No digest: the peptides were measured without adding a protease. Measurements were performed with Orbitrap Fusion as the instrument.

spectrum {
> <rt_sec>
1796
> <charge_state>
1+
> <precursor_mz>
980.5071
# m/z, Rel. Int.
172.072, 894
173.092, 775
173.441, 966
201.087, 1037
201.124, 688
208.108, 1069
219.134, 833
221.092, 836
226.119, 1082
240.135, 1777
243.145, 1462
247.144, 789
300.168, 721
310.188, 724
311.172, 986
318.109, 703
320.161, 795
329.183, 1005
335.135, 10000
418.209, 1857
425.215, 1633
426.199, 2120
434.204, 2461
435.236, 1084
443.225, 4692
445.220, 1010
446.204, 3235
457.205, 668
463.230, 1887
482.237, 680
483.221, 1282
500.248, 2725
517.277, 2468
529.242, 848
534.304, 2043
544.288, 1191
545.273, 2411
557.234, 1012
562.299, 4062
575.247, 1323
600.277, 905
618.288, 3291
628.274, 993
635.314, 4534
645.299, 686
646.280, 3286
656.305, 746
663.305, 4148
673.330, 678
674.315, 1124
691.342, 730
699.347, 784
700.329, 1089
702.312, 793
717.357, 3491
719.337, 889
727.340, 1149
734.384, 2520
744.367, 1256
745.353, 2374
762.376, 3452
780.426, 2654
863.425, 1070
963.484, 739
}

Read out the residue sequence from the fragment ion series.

The precursor ion (m/z 980.5071, charge 1+) has a neutral mass of 979.500 Da.

b ions: N-terminus first, starting mass one proton (1.007):
b2 201.087: +200.080 = a gap, perhaps A + E, or C + P
b3 329.183: +128.096 = K
b4 443.225: +114.042 = N
b5 500.248: +57.023 = G
b6 663.305: +163.057 = Y
b7 762.376: +99.071 = V
b8 863.425: +101.049 = T
Step from the last b ion to MH+ less water: 99.07 = V

That gives {200.080}KNGYVTV; these steps do not settle the rest.

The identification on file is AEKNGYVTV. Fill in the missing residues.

Gap 200.080 -> AE (200.080)
Total: 979.497 Da calculated, 979.500 Da from the precursor.

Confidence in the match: 99%
Ion assignments: [(335.14, "internal NGY"), (443.23, "b4"), (635.31, "a6"), (663.31, "b6"), (762.38, "b7"), (646.28, "b6-NH3"), (500.25, "b5"), (780.43, "y7"), (734.38, "a7"), (434.20, "internal NGYV"), (745.35, "b7-NH3"), (426.20, "b4-NH3"), (463.23, "internal KNGY"), (425.22, "b4-H2O"), (483.22, "b5-NH3"), (744.37, "b7-H2O"), (863.43, "b8"), (201.09, "b2"), (329.18, "b3"), (219.13, "y2"), (320.16, "internal GYV"), (173.09, "a2"), (963.48, "prec-NH3"), (300.17, "internal KNG"), (201.12, "y2-H2O"), (645.30, "b6-H2O"), (482.24, "b5-H2O")]